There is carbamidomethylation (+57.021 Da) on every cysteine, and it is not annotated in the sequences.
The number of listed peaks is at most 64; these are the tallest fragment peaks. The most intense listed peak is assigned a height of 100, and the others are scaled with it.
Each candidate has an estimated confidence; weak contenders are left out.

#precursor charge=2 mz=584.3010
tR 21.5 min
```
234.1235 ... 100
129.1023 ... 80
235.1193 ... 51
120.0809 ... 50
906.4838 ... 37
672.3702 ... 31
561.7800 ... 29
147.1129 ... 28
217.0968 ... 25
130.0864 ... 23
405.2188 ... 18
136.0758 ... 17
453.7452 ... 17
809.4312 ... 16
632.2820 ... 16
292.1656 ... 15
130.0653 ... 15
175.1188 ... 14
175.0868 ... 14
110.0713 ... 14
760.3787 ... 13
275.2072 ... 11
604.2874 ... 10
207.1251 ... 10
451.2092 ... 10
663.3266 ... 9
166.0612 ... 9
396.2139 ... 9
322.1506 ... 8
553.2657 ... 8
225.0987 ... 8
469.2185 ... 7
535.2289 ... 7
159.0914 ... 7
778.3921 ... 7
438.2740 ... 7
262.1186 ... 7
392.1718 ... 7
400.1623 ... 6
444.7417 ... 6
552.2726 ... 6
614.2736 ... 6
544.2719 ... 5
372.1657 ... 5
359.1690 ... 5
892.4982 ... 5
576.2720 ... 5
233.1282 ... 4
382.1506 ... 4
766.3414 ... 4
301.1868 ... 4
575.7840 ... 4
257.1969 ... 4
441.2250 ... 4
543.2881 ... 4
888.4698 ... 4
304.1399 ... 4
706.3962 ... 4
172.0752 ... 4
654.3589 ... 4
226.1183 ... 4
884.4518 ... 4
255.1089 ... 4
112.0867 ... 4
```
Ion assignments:
mz,ion
147.1129,y1 +K
275.2072,y2 +K
438.2740,y3 +Y
672.3702,y5 +SF
809.4312,y6 +H
405.2188,y6 2+
906.4838,y7 +P
453.7452,y7 2+
262.1186,b2 +NF
359.1690,b3 +P
129.1023,y1-H2O
130.0864,y1-NH3
257.1969,y2-H2O
654.3589,y5-H2O
396.2139,y6-H2O 2+
888.4698,y7-H2O
444.7417,y7-H2O 2+
234.1235,a2
575.7840,parent-NH3 2+
207.1251,int(PH-CO)
225.0987,int(HS)
235.1193,int(PH)
292.1656,int(YK)
304.1399,int(PHS-H2O)
322.1506,int(PHS)
372.1657,int(HSF)
469.2185,int(FPHS)
535.2289,int(HSFY)
632.2820,int(PHSFY)
760.3787,int(PHSFYK)
110.0713,H immonium
120.0809,F immonium
136.0758,Y immonium
Possible peptides:
* NFPHSFYKK [99%]
PTMs: none; Theoretical neutral mass: 1166.5873 Da; Backbone bonds with an ion: 6 of 8

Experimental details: The sample: run type: standard. Fragmentation was done with HCD. Source: synthetic peptides.